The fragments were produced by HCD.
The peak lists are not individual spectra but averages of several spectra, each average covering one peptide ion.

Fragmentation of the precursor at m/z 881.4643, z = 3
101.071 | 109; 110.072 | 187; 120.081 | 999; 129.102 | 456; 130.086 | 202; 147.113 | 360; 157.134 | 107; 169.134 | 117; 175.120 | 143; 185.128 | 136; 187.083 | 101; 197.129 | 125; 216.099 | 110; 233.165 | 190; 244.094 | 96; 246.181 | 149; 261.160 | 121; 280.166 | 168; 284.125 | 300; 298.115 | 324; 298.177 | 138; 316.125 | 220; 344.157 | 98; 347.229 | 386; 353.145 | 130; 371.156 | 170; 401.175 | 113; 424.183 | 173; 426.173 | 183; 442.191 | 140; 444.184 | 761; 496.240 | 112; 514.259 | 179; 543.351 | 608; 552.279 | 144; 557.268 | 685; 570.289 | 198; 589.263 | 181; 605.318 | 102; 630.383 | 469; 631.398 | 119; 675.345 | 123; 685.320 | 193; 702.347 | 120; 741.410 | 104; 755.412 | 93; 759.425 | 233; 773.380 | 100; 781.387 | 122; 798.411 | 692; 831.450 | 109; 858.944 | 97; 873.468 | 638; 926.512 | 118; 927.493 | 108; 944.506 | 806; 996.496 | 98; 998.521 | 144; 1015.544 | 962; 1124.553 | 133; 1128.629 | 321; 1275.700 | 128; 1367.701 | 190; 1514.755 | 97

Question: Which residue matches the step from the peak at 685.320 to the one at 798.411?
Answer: Observed 113.091, residue mass 113.084, matched to leucine or isoleucine (L/I).

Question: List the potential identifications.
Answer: GS[Carbamyl]QQLQLKPGESAFIAANESPVTVK 0.99

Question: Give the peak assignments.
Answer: 147.11 y1 | 246.18 y2 | 347.23 y3 | 543.35 y5 | 630.38 y6 | 759.43 y7 | 873.47 y8 | 944.51 y9 | 1015.54 y10 | 1128.63 y11 | 1275.70 y12 | 858.94 y17 2+ | 316.13 b3 | 444.18 b4 | 557.27 b5 | 685.32 b6 | 798.41 b7 | 926.51 b8 | 605.32 b11 2+ | 1367.70 b13 | 1514.76 b14 | 129.10 y1-H2O | 130.09 y1-NH3 | 741.41 y7-H2O | 998.52 y10-NH3 | 298.12 b3-H2O | 426.17 b4-H2O | 781.39 b7-NH3 | 675.35 b13-H2O 2+ | 157.13 IA-CO internal | 169.13 PV-CO internal | 185.13 IA internal | 197.13 PV internal | 216.10 NE-CO internal | 233.17 FI-CO internal | 244.09 NE internal | 261.16 FI internal | 280.17 PVT-H2O internal | 284.13 PGE internal | 298.18 PVT internal | 371.16 PGES internal | 442.19 PGESA internal | 589.26 PGESAF internal | 101.07 imm(Q) | 120.08 imm(F) | 631.40 y6 isotope

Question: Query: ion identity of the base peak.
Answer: Ion: imm(F). m/z: 120.081. Corresponds to the immonium ion of phenylalanine.

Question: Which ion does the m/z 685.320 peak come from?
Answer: m/z 685.320 is due to b6, that is, the first 6 residues (GSQQLQ), charge 1+.

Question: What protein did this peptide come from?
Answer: Mannose-6-phosphate isomerase (manA, P00946), residues 355 to 379.